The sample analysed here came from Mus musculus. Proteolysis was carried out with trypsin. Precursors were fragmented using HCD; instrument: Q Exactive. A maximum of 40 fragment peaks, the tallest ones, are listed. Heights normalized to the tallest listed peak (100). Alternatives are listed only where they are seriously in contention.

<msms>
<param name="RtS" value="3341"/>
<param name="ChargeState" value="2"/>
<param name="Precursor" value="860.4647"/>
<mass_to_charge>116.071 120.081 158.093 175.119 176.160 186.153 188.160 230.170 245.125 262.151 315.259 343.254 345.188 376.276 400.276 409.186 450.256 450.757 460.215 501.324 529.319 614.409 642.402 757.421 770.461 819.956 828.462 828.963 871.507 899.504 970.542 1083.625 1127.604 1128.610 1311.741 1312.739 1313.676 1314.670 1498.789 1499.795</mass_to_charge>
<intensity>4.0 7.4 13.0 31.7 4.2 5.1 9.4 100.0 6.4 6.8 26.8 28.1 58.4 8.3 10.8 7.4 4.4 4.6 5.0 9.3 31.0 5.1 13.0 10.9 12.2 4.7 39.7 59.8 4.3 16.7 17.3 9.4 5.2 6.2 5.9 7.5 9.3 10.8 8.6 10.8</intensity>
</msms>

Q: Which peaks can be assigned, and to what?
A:
175.12,y1 +R
262.15,y2 +S
409.19,y3 +M[Oxidation]
343.25,b1 +[TMT6plex]-I
400.28,b2 +G
529.32,b3 +E
642.40,b4 +L
770.46,b5 +Q
899.50,b6 +E
970.54,b7 +A
1083.63,b8 +L
1311.74,b10 +LD
158.09,y1-NH3
245.13,y2-NH3
345.19,y3-CH4SO
460.22,y4-CH4SO
757.42,y7-CH4SO
1127.60,y10-CH4SO
1313.68,y12-CH4SO
315.26,a1
501.32,a3
614.41,a4
871.51,a6
828.46,p-CH4SO^2
230.17,intact tag
828.96,p-CH4SO^2+i
1128.61,y10-CH4SO+i
1312.74,b10+i
1314.67,y12-CH4SO+i

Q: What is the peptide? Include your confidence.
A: [TMT6plex]-IGELQEALLDM[Oxidation]SR [99%]

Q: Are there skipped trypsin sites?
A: There are none.

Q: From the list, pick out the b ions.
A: b1, b2, b3, b4, b5, b6, b7, b8 and b10.

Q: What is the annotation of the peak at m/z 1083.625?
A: The m/z 1083.625 peak is b8, meaning the first 8 residues (IGELQEAL), charge 1+.

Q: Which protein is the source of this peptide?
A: Lysosomal cobalamin transporter ABCD4 (Abcd4, O89016), residues 344 to 356.